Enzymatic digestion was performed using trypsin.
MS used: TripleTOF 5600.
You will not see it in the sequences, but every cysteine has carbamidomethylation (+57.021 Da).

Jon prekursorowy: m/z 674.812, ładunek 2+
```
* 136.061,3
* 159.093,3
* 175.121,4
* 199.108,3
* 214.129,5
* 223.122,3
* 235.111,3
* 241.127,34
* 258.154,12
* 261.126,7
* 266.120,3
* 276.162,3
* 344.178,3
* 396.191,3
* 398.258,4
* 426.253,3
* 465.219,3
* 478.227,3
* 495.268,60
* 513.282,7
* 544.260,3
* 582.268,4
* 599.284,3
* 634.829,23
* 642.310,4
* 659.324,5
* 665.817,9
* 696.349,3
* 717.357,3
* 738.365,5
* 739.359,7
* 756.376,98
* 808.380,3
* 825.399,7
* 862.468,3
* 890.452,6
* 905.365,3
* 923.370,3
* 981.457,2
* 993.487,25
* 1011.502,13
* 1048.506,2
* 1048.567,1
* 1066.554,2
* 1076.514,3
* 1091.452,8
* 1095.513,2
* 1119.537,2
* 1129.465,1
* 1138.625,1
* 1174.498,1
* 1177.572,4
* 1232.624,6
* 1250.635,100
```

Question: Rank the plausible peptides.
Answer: TRPAS[+79.9663]PPSNWR, 0.99

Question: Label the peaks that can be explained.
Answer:
| m/z | ion |
|---|---|
| 159.093 | immonium W |
| 175.121 | y1 |
| 241.127 | b2-NH3 |
| 258.154 | b2 |
| 344.178 | y2-NH3 |
| 426.253 | b4 |
| 495.268 | b5-H3PO4 |
| 544.260 | y4-H2O |
| 582.268 | int. PPSNW |
| 642.310 | y5-NH3 |
| 659.324 | y5 |
| 665.817 | p-H2O^2 |
| 738.365 | y6-H2O |
| 739.359 | y6-NH3 |
| 756.376 | y6 |
| 825.399 | y7-H3PO4 |
| 890.452 | b9-H3PO4 |
| 905.365 | y7-H2O |
| 923.370 | y7 |
| 993.487 | y9-H3PO4 |
| 1076.514 | b10-H3PO4 |
| 1091.452 | y9 |
| 1174.498 | b10 |

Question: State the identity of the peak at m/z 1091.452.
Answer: The ion y9 accounts for m/z 1091.452: the last 9 residues (PASPPSNWR), charge 1+.

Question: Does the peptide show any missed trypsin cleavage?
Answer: The peptide contains none.